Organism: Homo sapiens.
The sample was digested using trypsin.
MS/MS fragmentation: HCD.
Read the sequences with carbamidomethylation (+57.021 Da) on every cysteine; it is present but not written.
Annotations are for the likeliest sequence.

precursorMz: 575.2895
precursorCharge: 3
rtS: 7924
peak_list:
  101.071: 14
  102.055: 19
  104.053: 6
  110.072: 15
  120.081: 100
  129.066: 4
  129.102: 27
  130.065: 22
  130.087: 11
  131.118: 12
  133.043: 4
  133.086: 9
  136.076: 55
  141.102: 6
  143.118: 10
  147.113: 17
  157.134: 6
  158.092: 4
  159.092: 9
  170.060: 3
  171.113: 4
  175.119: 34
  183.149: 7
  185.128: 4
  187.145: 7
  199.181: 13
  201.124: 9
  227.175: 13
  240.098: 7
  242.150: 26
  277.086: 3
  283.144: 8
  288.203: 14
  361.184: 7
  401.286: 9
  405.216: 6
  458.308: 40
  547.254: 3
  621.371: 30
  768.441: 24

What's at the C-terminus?
Arginine, i.e. R.

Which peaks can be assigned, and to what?
175.119 [y1 +R], 288.203 [y2 +I], 401.286 [y3 +I], 458.308 [y4 +G], 621.371 [y5 +Y], 768.441 [y6 +F], 242.150 [b2 +LQ], 405.216 [b3 +Y], 158.092 [y1-NH3], 143.118 [int. GI-CO], 171.113 [int. GI], 199.181 [int. II-CO], 227.175 [int. II], 277.086 [int. M(ox)E], 101.071 [imm. Q], 102.055 [imm. E], 104.053 [imm. M], 120.081 [imm. F], 136.076 [imm. Y]

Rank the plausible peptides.
LQYFM(ox)EQFYGIIR (prob. 99%)